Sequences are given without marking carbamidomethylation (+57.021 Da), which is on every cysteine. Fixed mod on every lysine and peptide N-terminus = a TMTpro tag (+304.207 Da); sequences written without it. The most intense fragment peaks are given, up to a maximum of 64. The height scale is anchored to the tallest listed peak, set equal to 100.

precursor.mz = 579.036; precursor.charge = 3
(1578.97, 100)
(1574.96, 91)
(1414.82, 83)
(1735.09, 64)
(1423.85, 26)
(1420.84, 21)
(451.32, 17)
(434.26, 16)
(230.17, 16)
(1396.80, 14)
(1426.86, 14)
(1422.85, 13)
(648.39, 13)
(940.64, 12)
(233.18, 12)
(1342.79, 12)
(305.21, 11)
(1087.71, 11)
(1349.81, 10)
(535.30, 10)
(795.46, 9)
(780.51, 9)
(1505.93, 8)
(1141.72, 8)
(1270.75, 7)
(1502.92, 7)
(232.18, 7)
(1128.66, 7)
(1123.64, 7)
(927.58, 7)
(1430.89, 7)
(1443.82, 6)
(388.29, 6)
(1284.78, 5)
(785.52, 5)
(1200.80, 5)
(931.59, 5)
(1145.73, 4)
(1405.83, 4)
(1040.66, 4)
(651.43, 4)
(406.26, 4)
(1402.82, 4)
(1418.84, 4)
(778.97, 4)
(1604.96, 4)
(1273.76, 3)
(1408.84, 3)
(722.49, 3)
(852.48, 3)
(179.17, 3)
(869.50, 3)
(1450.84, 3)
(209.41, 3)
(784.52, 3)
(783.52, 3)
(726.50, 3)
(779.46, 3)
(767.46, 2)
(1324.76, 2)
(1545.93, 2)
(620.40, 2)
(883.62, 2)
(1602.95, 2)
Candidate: ETLFGKK - 90%
PTMs: only the fixed ones | Molecular formula: C62[13C]21H138N12[15N]6O20 | Monoisotopic mass: 1734.0861 Da | Matched intensity: 25% | Cleavages seen: 6 of 6 | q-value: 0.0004 | Protein: Four and a half LIM domains protein 2 (FHL2, A0A9F2R1F9) | Organism: Python bivittatus
Explained peaks: y1 = 451.32; y2 = 883.62; y3 = 940.64; y4 = 1087.71; y5 = 1200.80; y6 2+ = 651.43; b1 = 434.26; b2 = 535.30; b3 = 648.39; b4 = 795.46; b5 = 852.48; b6 = 1284.78; a1 = 406.26; a3 = 620.40; a4 = 767.46; parent = 1735.09; intact tag = 305.21

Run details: organism=Python bivittatus. Recorded for this sample: material: heart ventricle tissue; mixed: pooled feeding timepoints (TMT multiplex). The digest was prepared with trypsin. Data were collected on Q Exactive HF-X. The peak lists were processed by MaxQuant, which moves fragments of known charge to their 1+ m/z.